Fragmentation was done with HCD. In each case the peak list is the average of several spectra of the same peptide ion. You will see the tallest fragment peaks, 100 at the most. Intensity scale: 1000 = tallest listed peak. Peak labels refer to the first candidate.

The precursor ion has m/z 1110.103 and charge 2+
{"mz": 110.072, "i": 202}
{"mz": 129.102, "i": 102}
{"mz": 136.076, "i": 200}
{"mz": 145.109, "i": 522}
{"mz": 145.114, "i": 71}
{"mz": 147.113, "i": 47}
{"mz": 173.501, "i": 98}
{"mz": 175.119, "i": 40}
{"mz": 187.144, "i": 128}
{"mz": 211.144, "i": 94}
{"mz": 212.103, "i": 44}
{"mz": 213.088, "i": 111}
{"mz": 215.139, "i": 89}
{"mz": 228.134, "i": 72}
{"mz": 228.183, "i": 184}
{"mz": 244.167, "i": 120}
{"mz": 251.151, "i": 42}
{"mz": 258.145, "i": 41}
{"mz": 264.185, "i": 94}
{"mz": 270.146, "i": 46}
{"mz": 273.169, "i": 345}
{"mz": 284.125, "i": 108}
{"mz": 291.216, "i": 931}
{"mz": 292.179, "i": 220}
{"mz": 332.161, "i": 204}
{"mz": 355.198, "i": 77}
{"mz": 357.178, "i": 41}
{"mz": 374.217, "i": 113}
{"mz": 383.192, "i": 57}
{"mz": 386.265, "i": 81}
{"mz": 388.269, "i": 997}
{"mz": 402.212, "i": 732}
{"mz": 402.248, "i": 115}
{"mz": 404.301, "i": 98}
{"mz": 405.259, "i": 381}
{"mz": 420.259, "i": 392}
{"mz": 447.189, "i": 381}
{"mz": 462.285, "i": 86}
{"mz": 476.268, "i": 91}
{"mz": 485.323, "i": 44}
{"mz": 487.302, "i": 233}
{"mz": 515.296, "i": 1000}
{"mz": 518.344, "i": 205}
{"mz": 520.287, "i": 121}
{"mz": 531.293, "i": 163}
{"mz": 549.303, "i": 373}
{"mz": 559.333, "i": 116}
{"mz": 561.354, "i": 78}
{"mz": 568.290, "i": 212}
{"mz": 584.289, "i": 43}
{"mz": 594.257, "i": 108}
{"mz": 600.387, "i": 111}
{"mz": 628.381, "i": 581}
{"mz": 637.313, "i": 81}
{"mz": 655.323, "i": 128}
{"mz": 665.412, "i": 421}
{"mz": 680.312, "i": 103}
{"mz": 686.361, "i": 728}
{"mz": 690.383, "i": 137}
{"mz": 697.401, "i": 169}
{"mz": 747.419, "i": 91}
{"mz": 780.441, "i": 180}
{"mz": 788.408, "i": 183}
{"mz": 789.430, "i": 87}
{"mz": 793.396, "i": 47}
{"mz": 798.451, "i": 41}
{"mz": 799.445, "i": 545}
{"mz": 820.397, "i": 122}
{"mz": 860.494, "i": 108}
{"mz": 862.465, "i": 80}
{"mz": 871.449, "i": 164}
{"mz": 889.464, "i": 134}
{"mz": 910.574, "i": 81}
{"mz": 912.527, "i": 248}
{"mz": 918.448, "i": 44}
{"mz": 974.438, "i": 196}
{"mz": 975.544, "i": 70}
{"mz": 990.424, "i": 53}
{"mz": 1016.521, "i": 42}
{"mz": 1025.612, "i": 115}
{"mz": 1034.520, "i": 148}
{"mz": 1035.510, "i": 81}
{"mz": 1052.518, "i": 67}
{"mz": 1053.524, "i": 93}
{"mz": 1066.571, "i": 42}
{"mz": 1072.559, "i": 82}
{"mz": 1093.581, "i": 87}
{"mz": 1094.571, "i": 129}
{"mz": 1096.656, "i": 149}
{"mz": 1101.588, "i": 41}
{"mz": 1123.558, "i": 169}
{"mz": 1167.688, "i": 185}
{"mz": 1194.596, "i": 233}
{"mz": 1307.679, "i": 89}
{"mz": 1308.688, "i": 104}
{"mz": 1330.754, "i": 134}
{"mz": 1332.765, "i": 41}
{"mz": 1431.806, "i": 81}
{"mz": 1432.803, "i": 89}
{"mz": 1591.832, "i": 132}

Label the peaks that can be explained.
y1 +K(+144.10) (291.216), y2 +E (420.259), y3 +E (549.303), y4 +H (686.361), y5 +L (799.445), y6 +I (912.527), y7 +L (1025.612), y8 +A (1096.656), y9 +A (1167.688), y10 +Y (1330.754), y11 +T (1431.806), y12 +C(+57.02) (1591.832), b1 +(+144.10)-Q (273.169), b2 +E (402.212), b3 +L (515.296), b4 +L (628.381), b5 +C(+57.02) (788.408), b6 +T (889.464), b7 +Y (1052.518), b8 +A (1123.558), b9 +A (1194.596), b10 +L (1307.679), y2-H2O (402.248), y3-H2O (531.293), b6-H2O (871.449), b7-H2O (1034.520), b7-NH3 (1035.510), a2 (374.217), a3 (487.302), a4 (600.387), precursor-NH3++ (1101.588), int. LH (251.151), Imm-H (110.072), Imm-Y (136.076), tag ion (145.109), b10 isotope (1308.688), y11 isotope (1432.803)

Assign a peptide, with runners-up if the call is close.
* (+144.10)-QELLC(+57.02)TYAALILHEEK(+144.10)	almost certain, 99%

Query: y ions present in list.
y1, y2, y3, y4, y5, y6, y7, y8, y9, y10, y11 and y12.

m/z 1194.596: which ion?
m/z 1194.596 is assigned as b9, that is, the first 9 residues (QELLCTYAA), charge 1+.

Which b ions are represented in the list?
b1, b2, b3, b4, b5, b6, b7, b8, b9 and b10.